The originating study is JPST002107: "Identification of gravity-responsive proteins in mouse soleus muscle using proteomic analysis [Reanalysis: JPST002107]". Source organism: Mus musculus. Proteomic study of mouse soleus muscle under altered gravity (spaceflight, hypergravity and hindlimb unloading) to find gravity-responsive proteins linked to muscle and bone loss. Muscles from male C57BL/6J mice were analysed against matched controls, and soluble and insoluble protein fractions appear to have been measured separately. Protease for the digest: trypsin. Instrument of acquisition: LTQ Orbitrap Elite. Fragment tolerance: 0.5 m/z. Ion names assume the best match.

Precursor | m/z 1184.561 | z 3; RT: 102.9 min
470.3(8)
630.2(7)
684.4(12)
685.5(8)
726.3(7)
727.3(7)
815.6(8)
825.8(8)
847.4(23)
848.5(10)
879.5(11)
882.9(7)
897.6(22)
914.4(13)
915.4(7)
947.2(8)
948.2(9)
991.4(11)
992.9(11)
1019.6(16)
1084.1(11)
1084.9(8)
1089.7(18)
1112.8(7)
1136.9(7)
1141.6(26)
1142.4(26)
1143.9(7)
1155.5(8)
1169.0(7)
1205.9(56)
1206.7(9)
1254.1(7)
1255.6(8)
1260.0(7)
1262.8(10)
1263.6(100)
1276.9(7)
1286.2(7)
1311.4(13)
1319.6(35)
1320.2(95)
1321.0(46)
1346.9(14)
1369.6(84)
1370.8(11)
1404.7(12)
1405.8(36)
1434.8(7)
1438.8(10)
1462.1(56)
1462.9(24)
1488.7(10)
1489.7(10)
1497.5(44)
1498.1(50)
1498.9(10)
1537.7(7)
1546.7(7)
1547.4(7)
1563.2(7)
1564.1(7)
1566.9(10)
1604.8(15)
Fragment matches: 684.4 y6, 847.4 y7, 1019.6 y9, 947.2 y17^2+, 1084.1 y19^2+, 1141.6 y20^2+, 1205.9 y22^2+, 1319.6 y24^2+, 1369.6 y25^2+, 1404.7 y26^2+, 1462.1 y27^2+, 1497.5 y28^2+, 1546.7 y29^2+, 630.2 b7, 914.4 b10, 1434.8 b28^2+, 1254.1 y23-H2O^2+, 1537.7 y29-H2O^2+, 726.3 b8-H2O, 727.3 b8-NH3, 848.5 y7 isotope, 915.4 b10 isotope
Putative IDs:
1. AEGSDVANAVLDGADC(cam)IMLSGETAK(cam)GDYPLEAVR (prob. 40%)
2. AEGSDVANAVLDGADC(cam)IMLSGETAKGD(cam)YPLEAVR (prob. 15%)
3. AEGSDVANAVLDGADC(cam)IM(cam)LSGETAKGDYPLEAVR (prob. 10%)
4. AEGSDVANAVLDGADC(cam)IMLSGE(cam)TAKGDYPLEAVR (prob. 5%)
Too few site-determining ions to place the modification firmly.
Precursor neutral mass: 3550.661 Da